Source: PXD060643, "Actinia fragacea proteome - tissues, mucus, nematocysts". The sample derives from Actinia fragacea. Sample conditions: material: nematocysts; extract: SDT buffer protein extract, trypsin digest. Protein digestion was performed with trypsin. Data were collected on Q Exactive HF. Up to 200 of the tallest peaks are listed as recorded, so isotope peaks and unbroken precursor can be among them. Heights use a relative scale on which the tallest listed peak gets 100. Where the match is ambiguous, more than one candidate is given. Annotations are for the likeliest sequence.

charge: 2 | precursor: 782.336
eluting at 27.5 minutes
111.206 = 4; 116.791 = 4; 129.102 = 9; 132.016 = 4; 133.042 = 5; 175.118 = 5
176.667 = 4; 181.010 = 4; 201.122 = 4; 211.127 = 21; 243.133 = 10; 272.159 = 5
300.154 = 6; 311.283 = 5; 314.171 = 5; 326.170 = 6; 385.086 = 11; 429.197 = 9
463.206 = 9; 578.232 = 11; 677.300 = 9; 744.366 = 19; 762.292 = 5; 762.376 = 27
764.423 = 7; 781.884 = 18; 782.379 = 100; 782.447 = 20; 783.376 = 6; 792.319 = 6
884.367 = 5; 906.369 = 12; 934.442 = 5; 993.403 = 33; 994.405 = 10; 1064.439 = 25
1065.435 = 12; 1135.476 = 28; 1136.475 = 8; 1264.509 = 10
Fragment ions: 175.118 -> y1 +R, 463.206 -> y3 +C[+57.0215]Q, 578.232 -> y4 +D, 677.300 -> y5 +V, 792.319 -> y6 +D, 906.369 -> y7 +N, 993.403 -> y8 +S, 1064.439 -> y9 +A, 1135.476 -> y10 +A, 1264.509 -> y11 +E, 300.154 -> b3 +ADL, 429.197 -> b4 +E, 272.159 -> a3, 243.133 -> internal LE, 314.171 -> internal LEA, 133.042 -> imm(C(cam)), 994.405 -> y8 M+1, 1065.435 -> y9 M+1, 1136.475 -> y10 M+1
Possible identities:
1. ADLEAASNDVDC[+57.0215]QR: secure
PTMs: carbamidomethylation on C12
Bond coverage: 10 of 13
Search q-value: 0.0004